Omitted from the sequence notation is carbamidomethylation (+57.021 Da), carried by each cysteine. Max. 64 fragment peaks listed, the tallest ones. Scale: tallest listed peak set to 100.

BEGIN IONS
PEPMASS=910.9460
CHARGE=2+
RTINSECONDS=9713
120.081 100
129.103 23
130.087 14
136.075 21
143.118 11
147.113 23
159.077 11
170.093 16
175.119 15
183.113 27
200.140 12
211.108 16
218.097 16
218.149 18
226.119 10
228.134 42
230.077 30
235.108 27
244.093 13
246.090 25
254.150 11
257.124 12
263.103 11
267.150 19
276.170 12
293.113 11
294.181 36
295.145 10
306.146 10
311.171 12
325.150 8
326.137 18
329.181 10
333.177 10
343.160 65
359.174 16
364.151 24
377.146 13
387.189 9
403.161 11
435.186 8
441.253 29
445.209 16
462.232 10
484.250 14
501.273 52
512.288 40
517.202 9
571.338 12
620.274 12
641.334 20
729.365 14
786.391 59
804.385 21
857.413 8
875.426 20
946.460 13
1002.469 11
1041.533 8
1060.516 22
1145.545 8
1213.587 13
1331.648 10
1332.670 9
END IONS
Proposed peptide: LNDFGTINAAYEAFFK
Match probability: 99%
Modifications: none
Chemical formula: C86H121N19O25
Precursor error: -0.4 ppm
Intensity explained: 68%
Cleavages seen: 12 of 15
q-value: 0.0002
Protein: Endoribonuclease (tdcF, B4F2L9)
Taxon: Proteus mirabilis
Neutral mass: 1819.877 Da
Specificity: one end was not made by the enzyme
What each peak is: y1 (147.11) | y2 (294.18) | y3 (441.25) | y4 (512.29) | y5 (641.33) | y6 (804.39) | y9 (1060.52) | y12 (1331.65) | b2 (228.13) | b3 (343.16) | b8 (875.43) | b9 (946.46) | y1-H2O (129.10) | y1-NH3 (130.09) | y2-H2O (276.17) | y6-H2O (786.39) | b2-NH3 (211.11) | b3-H2O (325.15) | b3-NH3 (326.14) | b8-H2O (857.41) | a2 (200.14) | internal GT (159.08) | internal ND (230.08) | internal AY (235.11) | internal NAA (257.12) | internal DF (263.10) | internal FF-CO (267.15) | internal YE (293.11) | internal FF (295.15) | internal FGT (306.15) | internal TIN-H2O (311.17) | internal TIN (329.18) | internal AYE (364.15) | internal NDF (377.15) | internal AAYE (435.19) | imm(F) (120.08) | imm(Y) (136.08)

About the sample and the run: The study's record names Candida albicans and Proteus mirabilis HI4320. Experimental condition: strain: HI4320; medium: KBM cell culture medium; treatment: none (unconditioned medium); time: 5 h. Proteins were proteolysed with trypsin. Instrument used: Q Exactive HF.